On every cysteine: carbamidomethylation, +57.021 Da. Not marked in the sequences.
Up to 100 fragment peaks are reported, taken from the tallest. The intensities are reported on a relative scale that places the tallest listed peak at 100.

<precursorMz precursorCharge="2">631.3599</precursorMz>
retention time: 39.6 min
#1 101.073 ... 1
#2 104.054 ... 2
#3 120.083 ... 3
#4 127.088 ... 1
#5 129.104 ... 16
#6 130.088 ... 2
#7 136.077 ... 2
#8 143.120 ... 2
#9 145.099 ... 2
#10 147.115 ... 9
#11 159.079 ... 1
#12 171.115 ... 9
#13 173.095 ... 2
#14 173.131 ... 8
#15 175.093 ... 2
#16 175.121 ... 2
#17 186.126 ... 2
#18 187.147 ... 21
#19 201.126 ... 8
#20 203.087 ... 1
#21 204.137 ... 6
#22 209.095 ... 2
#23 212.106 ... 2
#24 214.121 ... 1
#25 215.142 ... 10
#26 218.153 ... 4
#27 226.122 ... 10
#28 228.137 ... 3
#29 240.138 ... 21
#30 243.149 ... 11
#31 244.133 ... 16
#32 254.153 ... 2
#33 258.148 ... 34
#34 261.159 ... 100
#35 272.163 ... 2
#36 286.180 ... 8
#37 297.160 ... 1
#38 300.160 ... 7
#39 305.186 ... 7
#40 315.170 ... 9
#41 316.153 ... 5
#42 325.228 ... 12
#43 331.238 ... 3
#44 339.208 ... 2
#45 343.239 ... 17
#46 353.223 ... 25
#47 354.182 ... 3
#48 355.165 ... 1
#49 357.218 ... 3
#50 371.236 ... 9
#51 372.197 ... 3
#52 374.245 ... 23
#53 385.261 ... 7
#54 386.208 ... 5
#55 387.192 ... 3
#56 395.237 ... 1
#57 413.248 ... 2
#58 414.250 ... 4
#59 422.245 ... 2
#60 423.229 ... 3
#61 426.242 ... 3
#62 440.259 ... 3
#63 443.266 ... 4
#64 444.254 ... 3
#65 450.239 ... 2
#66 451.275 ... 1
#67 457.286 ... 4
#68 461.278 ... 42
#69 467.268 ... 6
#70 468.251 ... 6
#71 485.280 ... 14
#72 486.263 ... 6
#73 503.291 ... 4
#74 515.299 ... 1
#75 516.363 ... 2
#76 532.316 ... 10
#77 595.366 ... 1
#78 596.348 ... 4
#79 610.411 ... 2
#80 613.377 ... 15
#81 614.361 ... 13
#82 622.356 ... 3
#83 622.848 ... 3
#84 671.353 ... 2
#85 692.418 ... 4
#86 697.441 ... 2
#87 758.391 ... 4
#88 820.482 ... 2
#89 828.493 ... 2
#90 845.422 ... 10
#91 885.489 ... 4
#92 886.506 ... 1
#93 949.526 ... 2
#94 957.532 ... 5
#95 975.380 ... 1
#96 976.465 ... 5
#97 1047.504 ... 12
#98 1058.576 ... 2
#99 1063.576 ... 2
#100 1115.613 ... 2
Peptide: no confident match
Precursor neutral mass: 1260.705 Da

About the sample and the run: Experimental condition: material: bacterial cells; medium: meat simulation medium; time: exponential growth phase. The protease here was trypsin. Instrument = Q Exactive HF-X; fragmentation = HCD.